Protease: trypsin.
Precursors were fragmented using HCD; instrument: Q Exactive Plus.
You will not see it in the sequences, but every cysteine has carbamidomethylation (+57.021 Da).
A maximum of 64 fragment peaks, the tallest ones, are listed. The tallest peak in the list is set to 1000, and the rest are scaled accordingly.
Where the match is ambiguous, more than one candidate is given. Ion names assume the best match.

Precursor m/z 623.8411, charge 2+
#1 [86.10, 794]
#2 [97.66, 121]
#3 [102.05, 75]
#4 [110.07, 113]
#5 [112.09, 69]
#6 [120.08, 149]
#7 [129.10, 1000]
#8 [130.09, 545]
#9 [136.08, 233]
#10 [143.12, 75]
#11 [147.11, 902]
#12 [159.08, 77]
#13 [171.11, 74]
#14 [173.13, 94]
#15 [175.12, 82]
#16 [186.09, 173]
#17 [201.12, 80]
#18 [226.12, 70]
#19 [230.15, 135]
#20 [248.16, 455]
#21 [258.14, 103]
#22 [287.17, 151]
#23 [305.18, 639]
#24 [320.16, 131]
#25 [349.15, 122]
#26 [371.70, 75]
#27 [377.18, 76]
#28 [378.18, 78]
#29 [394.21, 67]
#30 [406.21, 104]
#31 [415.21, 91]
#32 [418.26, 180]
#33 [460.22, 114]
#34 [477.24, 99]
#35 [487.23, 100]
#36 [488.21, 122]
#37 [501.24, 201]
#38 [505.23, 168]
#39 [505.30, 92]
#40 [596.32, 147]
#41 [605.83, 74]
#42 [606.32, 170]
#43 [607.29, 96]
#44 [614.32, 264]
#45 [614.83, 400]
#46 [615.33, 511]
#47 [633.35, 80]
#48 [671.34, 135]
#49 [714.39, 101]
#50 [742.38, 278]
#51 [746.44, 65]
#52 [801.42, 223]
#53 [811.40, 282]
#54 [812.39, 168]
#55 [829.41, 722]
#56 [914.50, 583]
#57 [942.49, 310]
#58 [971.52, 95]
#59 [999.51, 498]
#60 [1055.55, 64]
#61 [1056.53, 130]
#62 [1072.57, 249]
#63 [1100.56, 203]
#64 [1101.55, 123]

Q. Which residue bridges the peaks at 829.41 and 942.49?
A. Measured gap 113.08 versus residue mass 113.08: a match to leucine or isoleucine (L/I).

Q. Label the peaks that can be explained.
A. y1-18 129.10, y1 147.11, immonium L/I 86.10, b8 829.41, y3 305.18, a9 914.50, y1-17 130.09, p-17^2 615.33, b10 999.51, y2 248.16, p-18^2 614.83, b9 942.49, b8-18 811.40, b7 742.38, b5 614.32, y11-18 1072.57, a8 801.42, b11 1100.56, b4 501.24, y4 418.26, b8-17 812.39, y3-18 287.17, b5-18 596.32, b6 671.34, y2-18 230.15, b8-18^2 406.21, internal-SIG 258.14, a7 714.39, y10-18 971.52, internal-SI-28 173.13, y5 505.30, b8^2 415.21, internal-SI 201.12, y7 633.35, internal-AS 159.08, immonium E 102.05, b7^2 371.70, internal-LG-28 143.12, internal-LG 171.11, immonium R-17 112.09, y8 746.44

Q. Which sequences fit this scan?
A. RTNELGASIGTK, probability 0.99

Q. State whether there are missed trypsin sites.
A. 1; cleavage was missed after R1.